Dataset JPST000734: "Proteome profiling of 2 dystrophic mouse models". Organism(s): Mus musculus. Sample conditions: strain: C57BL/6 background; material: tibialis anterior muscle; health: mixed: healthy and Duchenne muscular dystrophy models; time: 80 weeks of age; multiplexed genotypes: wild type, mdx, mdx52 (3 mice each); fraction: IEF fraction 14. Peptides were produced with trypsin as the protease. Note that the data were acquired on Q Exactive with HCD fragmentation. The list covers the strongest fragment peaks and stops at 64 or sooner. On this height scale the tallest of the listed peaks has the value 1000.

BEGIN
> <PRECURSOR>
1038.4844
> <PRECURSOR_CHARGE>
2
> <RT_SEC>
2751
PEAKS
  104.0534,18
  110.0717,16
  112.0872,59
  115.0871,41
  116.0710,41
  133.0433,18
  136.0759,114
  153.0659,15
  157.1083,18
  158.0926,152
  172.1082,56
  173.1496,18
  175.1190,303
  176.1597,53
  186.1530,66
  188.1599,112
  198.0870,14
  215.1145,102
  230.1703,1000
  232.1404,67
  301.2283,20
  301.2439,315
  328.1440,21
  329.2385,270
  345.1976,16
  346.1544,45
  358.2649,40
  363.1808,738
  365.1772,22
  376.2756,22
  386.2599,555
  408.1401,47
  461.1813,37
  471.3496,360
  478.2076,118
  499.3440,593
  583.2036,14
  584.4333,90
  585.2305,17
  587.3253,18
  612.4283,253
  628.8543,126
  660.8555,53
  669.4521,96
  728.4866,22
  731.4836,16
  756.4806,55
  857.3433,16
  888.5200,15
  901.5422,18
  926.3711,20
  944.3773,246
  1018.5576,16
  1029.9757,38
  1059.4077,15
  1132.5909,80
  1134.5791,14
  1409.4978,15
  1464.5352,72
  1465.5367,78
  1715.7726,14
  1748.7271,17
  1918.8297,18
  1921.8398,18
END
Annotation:
175.1190  y1
232.1404  y2
363.1808  y3
478.2076  y4
857.3433  y7
944.3773  y8
1059.4077  y9
1464.5352  y13
329.2385  b1
386.2599  b2
499.3440  b3
612.4283  b4
669.4521  b5
756.4806  b6
1132.5909  b9
157.1083  y1-H2O
158.0926  y1-NH3
215.1145  y2-NH3
346.1544  y3-NH3
461.1813  y4-NH3
926.3711  y8-H2O
301.2439  a1
358.2649  a2
471.3496  a3
584.4333  a4
728.4866  a6
1029.9757  parent-NH3²⁺
408.1401  int YED
104.0534  immonium M
112.0872  immonium R-NH3
133.0433  immonium C(cam)
136.0759  immonium Y
230.1703  tag ion
1465.5367  y13+i
Proposed peptides:
* [+229.1629]-VGLIGSC[+57.0215]TN[+0.9840]SSYEDMGR (prob. 99%)
Modified residues: a TMT 6/10/11-plex tag on the N-terminus, carbamidomethylation on C7 and deamidation on N9; Formula: C82[13C]4H139N22[15N]O32S2; Calculated mass: 2074.9502 Da; Mass error: +1.9 ppm; Share of listed intensity explained: 87%; Bonds covered: 13 of 16; Source protein: Aconitate hydratase, mitochondrial (Aco2, Q99KI0); Order not fixed by the main ion series: C7-T8, S11-E13